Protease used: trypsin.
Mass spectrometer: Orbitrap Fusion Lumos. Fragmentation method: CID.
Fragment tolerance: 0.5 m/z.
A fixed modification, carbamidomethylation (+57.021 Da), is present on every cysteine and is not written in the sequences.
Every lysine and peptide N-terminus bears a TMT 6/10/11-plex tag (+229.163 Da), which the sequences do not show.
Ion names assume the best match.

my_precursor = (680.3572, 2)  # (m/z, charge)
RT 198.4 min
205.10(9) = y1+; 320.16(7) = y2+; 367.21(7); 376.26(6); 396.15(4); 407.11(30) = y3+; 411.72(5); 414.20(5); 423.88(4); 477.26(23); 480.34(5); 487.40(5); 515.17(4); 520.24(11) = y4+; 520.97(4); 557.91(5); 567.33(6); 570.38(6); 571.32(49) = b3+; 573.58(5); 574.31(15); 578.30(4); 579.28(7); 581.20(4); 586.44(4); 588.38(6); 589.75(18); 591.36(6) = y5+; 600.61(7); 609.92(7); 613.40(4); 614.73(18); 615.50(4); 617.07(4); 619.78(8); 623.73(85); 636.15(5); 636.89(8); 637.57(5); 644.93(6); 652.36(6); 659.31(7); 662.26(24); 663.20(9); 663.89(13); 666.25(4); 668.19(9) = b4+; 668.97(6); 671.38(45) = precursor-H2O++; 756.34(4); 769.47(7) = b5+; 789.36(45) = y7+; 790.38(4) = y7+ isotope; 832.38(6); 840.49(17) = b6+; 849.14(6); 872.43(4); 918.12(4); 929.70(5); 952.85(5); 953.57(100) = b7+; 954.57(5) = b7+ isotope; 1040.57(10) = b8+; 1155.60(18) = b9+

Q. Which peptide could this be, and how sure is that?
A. NNLPTAISDW [99%]

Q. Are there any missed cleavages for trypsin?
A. None were missed.

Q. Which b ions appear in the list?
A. b3, b4, b5, b6, b7, b8 and b9.

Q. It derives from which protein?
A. Flavin-containing monooxygenase 3 (Fmo3, Q9EQ76), residues 245 to 254.

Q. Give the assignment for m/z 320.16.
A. Peak at m/z 320.16, assigned y2+: the last 2 residues (DW), charge 1+.